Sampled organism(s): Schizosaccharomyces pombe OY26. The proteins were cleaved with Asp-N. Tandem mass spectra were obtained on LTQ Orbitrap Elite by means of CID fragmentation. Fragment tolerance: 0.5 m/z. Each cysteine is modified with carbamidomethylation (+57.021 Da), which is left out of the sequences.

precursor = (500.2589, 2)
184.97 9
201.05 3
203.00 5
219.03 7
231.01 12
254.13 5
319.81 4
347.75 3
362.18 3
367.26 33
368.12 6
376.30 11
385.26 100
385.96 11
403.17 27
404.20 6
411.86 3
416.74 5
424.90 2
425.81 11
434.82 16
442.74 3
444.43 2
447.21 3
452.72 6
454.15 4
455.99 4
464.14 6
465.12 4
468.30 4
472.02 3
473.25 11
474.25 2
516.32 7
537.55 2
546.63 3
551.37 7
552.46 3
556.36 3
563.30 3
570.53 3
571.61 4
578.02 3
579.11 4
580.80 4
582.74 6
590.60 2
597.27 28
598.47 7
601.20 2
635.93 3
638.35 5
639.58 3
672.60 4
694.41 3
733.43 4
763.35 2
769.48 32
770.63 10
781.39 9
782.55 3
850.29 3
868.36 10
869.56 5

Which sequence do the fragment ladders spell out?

Neutral mass 998.503 Da (precursor m/z 500.2589, 2+).

y ions read from the C-terminal end; the starting point is water plus a proton (19.018):
y2 219.03: +200.01 = a gap, perhaps A + E, or L/I + S, or T + V
y4 403.17: +184.14 = a gap, perhaps A + L/I, or P + S
y5 516.32: +113.15 = L/I
y7 769.48: +253.16 = a gap, perhaps P + R
Remaining mass between the last y ion and MH+: 230.03 = a gap, perhaps D + D, or E + T, or M + V

The b series is read from the N-terminus and starts from a proton (1.007):
b2 231.01: +230.00 = a gap, perhaps D + D, or E + T, or M + V
b? 597.27: +366.26 = an open gap
b? 694.41: +97.14 = P
b? 781.39: +86.98 = S
b? 868.36: +86.97 = S
From the final b ion to the full peptide (MH+, water subtracted): 113.14 = L/I

Sequence with mass gaps: [gap 230.00][gap 253.16]LPSSL. I and L are not distinguished.

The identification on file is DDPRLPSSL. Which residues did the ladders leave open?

230.00 Da is DD, whose residues add up to 230.054.
253.16 Da is PR, whose residues add up to 253.154.
Total: 998.503 Da calculated, 998.503 Da from the precursor.

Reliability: 99%
Assigned peaks:
- y2-H2O, 201.05
- a2, 203.00
- y2, 219.03
- b2, 231.01
- y7-H2O^2+, 376.30
- y7^2+, 385.26
- y4, 403.17
- y4 isotope, 404.20
- b8-H2O^2+, 425.81
- b8^2+, 434.82
- y5, 516.32
- b5, 597.27
- b6, 694.41
- b7-H2O, 763.35
- y7, 769.48
- y7 isotope, 770.63
- b7, 781.39
- b7 isotope, 782.55
- b8-H2O, 850.29
- b8, 868.36
- b8 isotope, 869.56